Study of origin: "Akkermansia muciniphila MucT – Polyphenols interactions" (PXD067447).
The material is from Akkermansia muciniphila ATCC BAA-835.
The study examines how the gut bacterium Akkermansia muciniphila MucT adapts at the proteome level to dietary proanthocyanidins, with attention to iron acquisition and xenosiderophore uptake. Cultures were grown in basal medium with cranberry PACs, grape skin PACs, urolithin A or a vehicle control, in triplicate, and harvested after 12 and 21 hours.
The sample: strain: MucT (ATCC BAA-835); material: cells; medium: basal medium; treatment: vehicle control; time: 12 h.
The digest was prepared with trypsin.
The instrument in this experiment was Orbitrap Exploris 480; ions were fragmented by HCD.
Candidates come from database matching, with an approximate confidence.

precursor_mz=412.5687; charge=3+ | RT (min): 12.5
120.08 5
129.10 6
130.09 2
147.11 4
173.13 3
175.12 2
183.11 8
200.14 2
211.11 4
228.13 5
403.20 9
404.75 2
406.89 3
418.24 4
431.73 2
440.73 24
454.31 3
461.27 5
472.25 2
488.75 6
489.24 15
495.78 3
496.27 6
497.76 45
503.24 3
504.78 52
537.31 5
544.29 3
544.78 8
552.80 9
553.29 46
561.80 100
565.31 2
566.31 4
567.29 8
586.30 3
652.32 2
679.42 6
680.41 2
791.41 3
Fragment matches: y1 +K at 147.11 | y4 +SFR at 537.31 | y7²⁺ +IRD at 461.27 | y8²⁺ +S at 504.78 | y9²⁺ +N at 561.80 | b2 +LN at 228.13 | y1-H2O at 129.10 | y1-NH3 at 130.09 | y6-NH3 at 791.41 | y8-H2O²⁺ at 495.78 | y8-NH3²⁺ at 496.27 | y9-H2O²⁺ at 552.80 | y9-NH3²⁺ at 553.29 | b2-NH3 at 211.11 | a2 at 200.14 | precursor-NH3³⁺ at 406.89 | SIRD internal at 472.25 | imm(F) at 120.08
Matches:
1. LNSIRDSFRK, 0.99
Formula: C53H90N18O16; Monoisotopic mass: 1234.6782 Da; Precursor mass error: +4.9 ppm; Intensity explained: 61%; Precursor neutral mass: 1234.684 Da; Order not fixed by the main ion series: I4-D6, S7-R9